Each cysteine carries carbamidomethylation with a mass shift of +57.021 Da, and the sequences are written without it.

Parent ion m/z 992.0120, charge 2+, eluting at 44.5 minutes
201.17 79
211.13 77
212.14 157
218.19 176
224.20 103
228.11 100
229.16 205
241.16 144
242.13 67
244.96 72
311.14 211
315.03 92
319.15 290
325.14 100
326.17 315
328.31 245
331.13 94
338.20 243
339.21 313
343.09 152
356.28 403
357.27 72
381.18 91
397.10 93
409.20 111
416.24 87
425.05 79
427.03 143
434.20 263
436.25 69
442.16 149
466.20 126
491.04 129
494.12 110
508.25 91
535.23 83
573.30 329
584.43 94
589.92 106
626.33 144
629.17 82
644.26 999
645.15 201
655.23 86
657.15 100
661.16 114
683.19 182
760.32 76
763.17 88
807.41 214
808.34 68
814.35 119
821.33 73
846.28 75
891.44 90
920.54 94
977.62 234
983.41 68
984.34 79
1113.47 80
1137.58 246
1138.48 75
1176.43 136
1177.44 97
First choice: KLNPMVYCGLYPIDTAK (very high)
Chemical formula: C90H143N21O25S2 | Calculated mass: 1982.0005 Da | Precursor error: +4.5 ppm | Explained intensity: 56% | Bond coverage: 11 of 16 | Species: Bacillus subtilis | Observed mass: 1982.009 Da
Peak assignments: 218.19 (y2) | 319.15 (y3) | 434.20 (y4) | 644.26 (y6) | 807.41 (y7) | 920.54 (y8) | 977.62 (y9) | 1137.58 (y10) | 814.35 (y14(2+)) | 356.28 (b3) | 584.43 (b5) | 683.19 (b6) | 846.28 (b7) | 1176.43 (b10) | 201.17 (y2-17) | 416.24 (y4-18) | 626.33 (y6-18) | 224.20 (b2-18) | 338.20 (b3-18) | 339.21 (b3-17) | 436.25 (b4-17) | 328.31 (a3) | 655.23 (a6) | 357.27 (b3+i) | 645.15 (y6+i) | 808.34 (y7+i) | 1138.48 (y10+i) | 1177.44 (b10+i)

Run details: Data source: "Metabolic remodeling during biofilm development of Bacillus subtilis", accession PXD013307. The sample is from Bacillus subtilis subsp. subtilis NCIB 3610 = ATCC 6051 = DSM 10. Sample conditions: strain: NCIB 3610; material: pellicle biofilm cells; time: 32 h. The proteins had been digested by trypsin. For these spectra the fragmentation method was HCD. Expect fragment mass errors of up to 0.5 m/z.